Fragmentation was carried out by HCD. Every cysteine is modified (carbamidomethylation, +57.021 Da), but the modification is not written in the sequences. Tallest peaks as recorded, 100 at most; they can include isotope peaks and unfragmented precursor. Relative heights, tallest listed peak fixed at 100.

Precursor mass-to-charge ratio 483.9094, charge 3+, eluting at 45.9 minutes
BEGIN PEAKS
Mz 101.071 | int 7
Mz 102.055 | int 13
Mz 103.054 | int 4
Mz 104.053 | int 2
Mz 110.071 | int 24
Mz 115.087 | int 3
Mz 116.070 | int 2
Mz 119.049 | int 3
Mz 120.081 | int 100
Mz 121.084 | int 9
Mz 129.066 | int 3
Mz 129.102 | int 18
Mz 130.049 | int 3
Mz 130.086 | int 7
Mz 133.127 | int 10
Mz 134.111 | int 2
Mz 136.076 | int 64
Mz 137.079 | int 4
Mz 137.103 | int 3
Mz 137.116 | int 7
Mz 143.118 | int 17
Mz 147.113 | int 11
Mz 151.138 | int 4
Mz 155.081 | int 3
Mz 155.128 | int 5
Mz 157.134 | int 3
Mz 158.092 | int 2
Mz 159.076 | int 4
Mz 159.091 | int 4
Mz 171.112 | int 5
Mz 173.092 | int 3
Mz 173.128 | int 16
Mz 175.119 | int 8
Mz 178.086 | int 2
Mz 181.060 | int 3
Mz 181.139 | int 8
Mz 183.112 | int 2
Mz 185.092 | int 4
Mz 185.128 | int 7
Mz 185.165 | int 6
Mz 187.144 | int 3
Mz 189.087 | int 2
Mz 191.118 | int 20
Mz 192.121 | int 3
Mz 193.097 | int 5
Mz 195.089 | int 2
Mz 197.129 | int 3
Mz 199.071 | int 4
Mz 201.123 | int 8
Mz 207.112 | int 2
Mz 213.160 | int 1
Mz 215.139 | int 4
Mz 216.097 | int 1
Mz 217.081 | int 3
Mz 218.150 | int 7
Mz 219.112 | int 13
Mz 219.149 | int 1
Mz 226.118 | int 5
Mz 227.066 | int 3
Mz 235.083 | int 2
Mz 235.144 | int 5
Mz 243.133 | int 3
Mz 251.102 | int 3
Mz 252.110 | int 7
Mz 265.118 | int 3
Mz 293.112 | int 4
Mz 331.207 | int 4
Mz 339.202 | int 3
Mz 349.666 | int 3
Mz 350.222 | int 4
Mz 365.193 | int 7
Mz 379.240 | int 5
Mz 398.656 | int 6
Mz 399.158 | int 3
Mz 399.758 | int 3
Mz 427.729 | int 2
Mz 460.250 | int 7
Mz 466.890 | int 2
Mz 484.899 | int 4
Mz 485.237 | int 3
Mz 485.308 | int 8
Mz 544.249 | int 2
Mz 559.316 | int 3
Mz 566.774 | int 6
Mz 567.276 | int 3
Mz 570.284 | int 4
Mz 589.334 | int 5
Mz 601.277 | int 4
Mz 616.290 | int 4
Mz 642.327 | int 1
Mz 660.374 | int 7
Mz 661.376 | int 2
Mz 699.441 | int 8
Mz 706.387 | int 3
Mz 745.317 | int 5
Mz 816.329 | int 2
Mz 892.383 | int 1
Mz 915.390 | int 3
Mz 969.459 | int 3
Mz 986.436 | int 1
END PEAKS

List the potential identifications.
#1 FAVYDGHAGSQVAK, probability 0.99

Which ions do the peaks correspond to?
120.081: immonium F; 136.076: immonium Y; 110.071: immonium H; 191.118: a2; 129.102: y1-H2O; 143.118: internal-AV-CO; 219.112: b2; 147.113: y1; 121.084: immonium F+i; 201.123: y2-NH3; 130.086: y1-NH3; 660.374: y7; 218.150: y2; 101.071: immonium Q; 566.774: y11²⁺; 171.112: internal-AV; 589.334: y6; 137.079: immonium Y+i; 192.121: a2+i; 567.276: y11²⁺+i; 129.066: internal-AG; 969.459: y10; 195.089: internal-GH; 661.376: y7+i; 427.729: y9²⁺; 216.097: internal-SQ

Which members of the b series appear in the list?
b2.

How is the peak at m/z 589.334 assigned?
That's y6 at m/z 589.334, in other words the last 6 residues (GSQVAK), charge 1+.